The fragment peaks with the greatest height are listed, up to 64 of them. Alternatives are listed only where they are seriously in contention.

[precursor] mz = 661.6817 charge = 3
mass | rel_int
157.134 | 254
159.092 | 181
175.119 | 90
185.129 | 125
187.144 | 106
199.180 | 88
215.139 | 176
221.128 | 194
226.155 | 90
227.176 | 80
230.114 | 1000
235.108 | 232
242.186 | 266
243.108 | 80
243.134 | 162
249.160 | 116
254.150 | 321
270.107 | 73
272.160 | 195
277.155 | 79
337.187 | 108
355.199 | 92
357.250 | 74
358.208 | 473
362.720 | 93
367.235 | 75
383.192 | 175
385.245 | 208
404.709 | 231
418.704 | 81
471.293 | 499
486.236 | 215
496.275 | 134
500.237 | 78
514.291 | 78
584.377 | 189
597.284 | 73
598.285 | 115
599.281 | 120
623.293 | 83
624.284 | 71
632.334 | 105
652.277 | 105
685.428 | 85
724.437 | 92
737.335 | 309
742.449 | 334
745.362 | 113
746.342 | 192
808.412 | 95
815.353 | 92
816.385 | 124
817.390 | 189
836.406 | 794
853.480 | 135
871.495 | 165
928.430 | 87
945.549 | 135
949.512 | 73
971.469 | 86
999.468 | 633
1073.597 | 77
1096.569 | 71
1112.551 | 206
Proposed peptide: ALWDHNVYLEGTLLKPN
Probability correct: 0.99
Mods: none; Molecular formula: C92H139N23O26; Theoretical neutral mass: 1982.0262 Da; Error: -1.5 ppm; Explained intensity: 71%; Bonds covered: 13 of 16; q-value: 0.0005; Source protein: Fructose-bisphosphate aldolase (PSYICH_LOCUS3347, A0A9P0G9X2); Termini: one end was not made by the enzyme; Residues the ladder does not order: A1-L2, W3-D4, P16-N17
Annotation: 230.11 (y2); 836.41 (b7); 999.47 (b8); 471.29 (y4); 358.21 (y3); 742.45 (y7); 254.15 (internal GTL-H2O); 737.34 (b6); 242.19 (internal LK); 157.13 (a2); 486.24 (b4); 385.25 (internal GTLL); 1112.55 (b9); 272.16 (internal GTL); 584.38 (y5); 159.09 (imm. W); 215.14 (internal TL); 871.50 (y8); 243.13 (internal LE); 853.48 (y8-H2O); 185.13 (b2); 249.16 (internal YL-CO); 187.14 (internal TL-CO); 808.41 (a7); 362.72 (y7-H2O²⁺); 724.44 (y7-H2O); 226.16 (internal KP); 199.18 (internal LL-CO); 971.47 (a8); 685.43 (y6); 623.29 (b5); 418.70 (b7²⁺); 227.18 (internal LL); 277.16 (internal YL); 500.24 (b8²⁺)

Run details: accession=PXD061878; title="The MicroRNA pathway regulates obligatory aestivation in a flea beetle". Source organism: Psylliodes chrysocephalus. Whole bodies of four females pooled, urea/thiourea extraction, chloroform/methanol precipitation, trypsin digestion in RapiGest, C18 StageTip cleanup; nano-LC reversed phase on Q Exactive HF, data-dependent top-10 HCD, label-free quantification in MaxQuant. Conditions of this sample: material: whole body, adult females (pool of 4). Protease: trypsin. Precursors were fragmented using HCD.